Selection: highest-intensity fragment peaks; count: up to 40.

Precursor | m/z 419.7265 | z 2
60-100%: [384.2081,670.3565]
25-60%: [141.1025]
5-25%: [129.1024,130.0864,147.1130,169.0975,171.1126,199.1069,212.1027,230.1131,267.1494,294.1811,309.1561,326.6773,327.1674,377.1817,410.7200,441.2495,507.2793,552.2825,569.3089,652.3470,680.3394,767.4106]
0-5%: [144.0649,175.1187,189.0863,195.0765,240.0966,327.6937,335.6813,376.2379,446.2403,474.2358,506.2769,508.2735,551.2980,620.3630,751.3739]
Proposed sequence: APTQFFK [99%]
Precursor mass error: -0.1 ppm
Backbone bonds with an ion: 6 of 6
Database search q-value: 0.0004
Protein match: Small ribosomal subunit protein eS1 (rps3a, Q54ZW5)
Residues: 29-35
Observed mass: 837.438 Da
Peak identities:
- y1-H2O, 129.1024
- y1-NH3, 130.0864
- a2, 141.1025
- y1, 147.1130
- b2, 169.0975
- PT-CO internal, 171.1126
- PT internal, 199.1069
- TQ-H2O internal, 212.1027
- TQ internal, 230.1131
- y2, 294.1811
- y5-H2O^2, 326.6773
- y5-NH3^2, 327.1674
- y5^2, 335.6813
- TQF internal, 377.1817
- y6^2, 384.2081
- parent-H2O^2, 410.7200
- y3, 441.2495
- PTQF internal, 474.2358
- y4-H2O, 551.2980
- y4-NH3, 552.2825
- y4, 569.3089
- y5-H2O, 652.3470
- y5, 670.3565
- y6, 767.4106

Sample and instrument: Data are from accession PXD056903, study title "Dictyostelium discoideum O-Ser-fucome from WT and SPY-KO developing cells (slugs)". The sample material stems from Dictyostelium discoideum. Experimental condition: strain: AX3; genotype: wild type; treatment: immunoprecipitation with anti-O-Ser-fucose antibody; extract: anti-FOS immunoprecipitate. Enzyme used for proteolysis: trypsin. MS2 spectra: HCD, acquired on Q Exactive Plus.